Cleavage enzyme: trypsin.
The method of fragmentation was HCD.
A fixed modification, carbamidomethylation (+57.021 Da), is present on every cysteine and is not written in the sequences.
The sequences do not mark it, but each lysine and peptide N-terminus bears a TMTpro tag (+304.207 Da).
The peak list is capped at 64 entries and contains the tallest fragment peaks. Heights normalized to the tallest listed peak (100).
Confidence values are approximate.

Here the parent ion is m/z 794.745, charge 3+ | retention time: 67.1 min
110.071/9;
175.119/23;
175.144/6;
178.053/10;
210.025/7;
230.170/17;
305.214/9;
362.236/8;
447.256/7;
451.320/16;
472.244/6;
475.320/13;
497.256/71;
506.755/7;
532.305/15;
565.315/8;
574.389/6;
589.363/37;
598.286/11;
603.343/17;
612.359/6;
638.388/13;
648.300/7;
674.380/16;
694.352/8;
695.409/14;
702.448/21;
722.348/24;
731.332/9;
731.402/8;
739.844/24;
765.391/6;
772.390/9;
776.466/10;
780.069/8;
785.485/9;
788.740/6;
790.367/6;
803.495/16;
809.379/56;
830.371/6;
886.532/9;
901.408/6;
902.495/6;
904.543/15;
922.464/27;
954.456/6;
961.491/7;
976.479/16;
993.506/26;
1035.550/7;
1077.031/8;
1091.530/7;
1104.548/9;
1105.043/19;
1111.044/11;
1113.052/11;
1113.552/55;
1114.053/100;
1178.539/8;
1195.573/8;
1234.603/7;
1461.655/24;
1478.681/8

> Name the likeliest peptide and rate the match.
GLNLTTPGESDGFCANRLR
Estimated probability: 0.99

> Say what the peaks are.
y8(2+) 497.256 | b3 589.363 | y8 993.506 | y13-NH3 1461.655 | y13(2+) 739.844 | y1 175.119 | b4 702.448 | b18(2+) isotope 1105.043 | y8-NH3 976.479 | b5 803.495 | b6 904.543 | b2 475.320 | y10(2+) 598.286 | b18(2+) 1104.548 | y13-NH3(2+) 731.332 | cleaved tag 305.214 | b5-H2O 785.485 | y6-NH3 772.390 | b6-H2O 886.532 | b1 362.236 | y10-NH3 1178.539 | y10 1195.573 | y13 1478.681 | prec-H2O(3+) 788.740 | y14(2+) 790.367 | y17(2+) 954.456 | y5-NH3 612.359

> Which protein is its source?
Coronin-7 (Coro7, Q9D2V7, Mus musculus), residues 489 to 507.

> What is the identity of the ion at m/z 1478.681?
The ion at m/z 1478.681 is y13, corresponding to the last 13 residues (PGESDGFCANRLR), charge 1+.